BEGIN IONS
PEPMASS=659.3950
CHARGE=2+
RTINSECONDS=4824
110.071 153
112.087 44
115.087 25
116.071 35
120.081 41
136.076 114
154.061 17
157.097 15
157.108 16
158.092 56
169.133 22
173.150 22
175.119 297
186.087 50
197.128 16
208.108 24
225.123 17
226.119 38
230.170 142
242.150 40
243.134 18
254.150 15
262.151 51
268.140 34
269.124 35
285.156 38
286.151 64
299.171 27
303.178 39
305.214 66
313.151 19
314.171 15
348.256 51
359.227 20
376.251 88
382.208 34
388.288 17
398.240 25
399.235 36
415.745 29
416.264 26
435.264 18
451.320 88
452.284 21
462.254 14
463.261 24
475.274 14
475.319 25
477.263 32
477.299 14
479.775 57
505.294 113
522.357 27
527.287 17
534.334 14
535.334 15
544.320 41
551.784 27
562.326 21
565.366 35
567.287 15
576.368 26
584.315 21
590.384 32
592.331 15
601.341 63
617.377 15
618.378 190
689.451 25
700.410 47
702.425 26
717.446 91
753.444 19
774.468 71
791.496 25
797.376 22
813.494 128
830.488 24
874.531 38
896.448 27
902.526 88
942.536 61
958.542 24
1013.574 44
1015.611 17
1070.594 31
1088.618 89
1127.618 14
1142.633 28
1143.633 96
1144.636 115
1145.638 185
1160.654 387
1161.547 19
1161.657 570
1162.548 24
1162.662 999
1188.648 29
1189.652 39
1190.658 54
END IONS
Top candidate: [TMTpro]-AELVGQLQR 99%
PTMs: a TMTpro tag on the N-terminus | Theoretical neutral mass: 1316.7737 Da | Share of listed intensity explained: 29% | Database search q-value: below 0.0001 | From protein: Phospholysine phosphohistidine inorganic pyrophosphate phosphatase (LHPP, Q9H008) | Protein positions: 62-70 | Taxon: Homo sapiens
Fragment annotation:
112.09 → Imm-R-NH3
157.11 → y1-H2O
158.09 → y1-NH3
175.12 → y1
285.16 → int. VGQ
286.15 → y2-NH3
299.17 → int. GQL
303.18 → y2
305.21 → cleaved tag
348.26 → a1
376.25 → b1
398.24 → int. LVGQ
399.24 → y3-NH3
416.26 → y3
463.26 → y8-NH3++
477.30 → a2
505.29 → b2
544.32 → y4
584.32 → y5-NH3
590.38 → a3
601.34 → y5
618.38 → b3
700.41 → y6
717.45 → b4
774.47 → b5
813.49 → y7
902.53 → b6
942.54 → y8
1015.61 → b7
Probably mixed in: [TMTpro]-GITINAAHVEYSTAAR (3+, m/z 660.03): b2 475.32, b3 576.37, b4 689.45, y7 797.38, b6 874.53, y8 896.45

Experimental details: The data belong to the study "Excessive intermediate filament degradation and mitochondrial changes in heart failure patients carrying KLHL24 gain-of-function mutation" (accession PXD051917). Sample from Homo sapiens. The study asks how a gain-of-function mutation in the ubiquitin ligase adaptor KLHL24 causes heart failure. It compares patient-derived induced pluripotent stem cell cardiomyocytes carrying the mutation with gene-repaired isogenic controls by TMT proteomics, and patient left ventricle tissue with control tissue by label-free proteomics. Protein digestion was performed with trypsin. Fragment spectra were generated by HCD and measured on Orbitrap Exploris 480.